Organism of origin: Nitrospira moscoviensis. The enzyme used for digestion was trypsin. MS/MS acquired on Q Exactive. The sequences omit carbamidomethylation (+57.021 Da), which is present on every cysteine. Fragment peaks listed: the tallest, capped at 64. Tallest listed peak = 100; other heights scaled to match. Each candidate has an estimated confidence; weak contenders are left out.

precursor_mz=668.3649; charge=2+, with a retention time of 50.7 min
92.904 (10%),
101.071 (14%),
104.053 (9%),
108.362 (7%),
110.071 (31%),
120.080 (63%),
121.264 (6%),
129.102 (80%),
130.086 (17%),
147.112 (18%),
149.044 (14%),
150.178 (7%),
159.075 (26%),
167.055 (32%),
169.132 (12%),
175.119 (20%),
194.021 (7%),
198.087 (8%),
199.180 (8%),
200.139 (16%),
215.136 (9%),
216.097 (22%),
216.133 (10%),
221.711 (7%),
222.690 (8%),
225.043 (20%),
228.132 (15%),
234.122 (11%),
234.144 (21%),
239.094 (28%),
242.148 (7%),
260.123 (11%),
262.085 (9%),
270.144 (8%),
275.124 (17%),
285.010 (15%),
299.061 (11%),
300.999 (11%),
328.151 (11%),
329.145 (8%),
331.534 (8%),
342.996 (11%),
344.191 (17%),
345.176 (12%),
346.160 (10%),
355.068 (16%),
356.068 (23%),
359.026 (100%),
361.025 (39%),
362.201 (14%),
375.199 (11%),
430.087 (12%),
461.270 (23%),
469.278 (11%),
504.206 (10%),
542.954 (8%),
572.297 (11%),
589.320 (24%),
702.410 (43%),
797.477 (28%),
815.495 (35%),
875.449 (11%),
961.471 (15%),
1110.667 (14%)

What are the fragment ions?
y1 +K = 147.112; y2 +S = 234.144; y3 +Q = 362.201; y4 +V = 461.270; y6 +IQ = 702.410; y7 +I = 815.495; b2 +TG = 159.075; b3 +T = 260.123; b8 = 875.449; y1-H2O = 129.102; y1-NH3 = 130.086; y2-H2O = 216.133; y3-H2O = 344.191; y3-NH3 = 345.176; y5-NH3 = 572.297; y7-H2O = 797.477; b5-NH3 = 504.206; int. NFI = 375.199; int. IQVQ = 469.278; imm. Q = 101.071; imm. F = 120.080

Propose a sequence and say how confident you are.
TGTNFIIQVQSK (confidence 99%)

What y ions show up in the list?
y1, y2, y3, y4, y6 and y7.